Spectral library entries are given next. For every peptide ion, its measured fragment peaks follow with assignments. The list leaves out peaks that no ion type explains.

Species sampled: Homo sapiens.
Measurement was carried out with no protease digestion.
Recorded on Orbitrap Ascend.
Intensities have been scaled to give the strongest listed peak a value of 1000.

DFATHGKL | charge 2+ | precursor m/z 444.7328
* (235.108 1000) a2
* (626.363 547) y6
* (888.457 201) precursor
* (555.325 156) y5
* (120.081 152) immonium F
* (773.431 143) y7
* (454.278 140) y4
* (263.103 102) b2
* (317.218 93) y3
* (323.183 85) internal HGK
* (608.353 64) y6-H2O
* (310.151 54) internal ATH
* (195.088 52) internal HG
* (239.114 50) internal TH
* (367.173 50) internal ATHG
* (186.124 49) internal GK
* (110.071 48) immonium H
* (424.231 47) internal THGK
* (757.359 45) b7
* (132.102 41) y1
* (334.140 32) b3
* (379.185 30) b7 2+
* (260.197 29) y2
Confidence in the match: 99%

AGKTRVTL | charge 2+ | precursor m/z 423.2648
* (845.520 1000) precursor
* (589.367 529) y5
* (774.485 473) y7
* (717.462 268) y6
* (714.426 147) b7
* (700.436 95) y6-NH3
* (514.310 91) b5
* (186.124 91) internal GK
* (756.474 75) y7-H2O
* (488.320 69) y4
* (233.150 61) y2
* (686.430 58) a7
* (613.379 56) b6
* (571.357 45) y5-H2O
* (348.711 44) b7-H2O 2+
* (132.102 27) y1
* (696.415 21) b7-H2O
* (585.383 21) a6
* (129.066 20) b2
* (307.193 18) b6 2+
Confidence in the match: 99%

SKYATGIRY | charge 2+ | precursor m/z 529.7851
* (843.437 1000) y7
* (680.373 450) y6
* (1058.559 357) precursor
* (216.134 180) b2
* (609.336 159) y5
* (136.076 130) immonium Y
* (379.198 77) b3
* (508.287 75) y4
* (182.081 54) y1
* (971.534 43) y8
* (361.188 40) b3-H2O
* (198.124 37) b2-H2O
* (450.235 31) b4
* (199.108 21) b2-NH3
Confidence in the match: 99%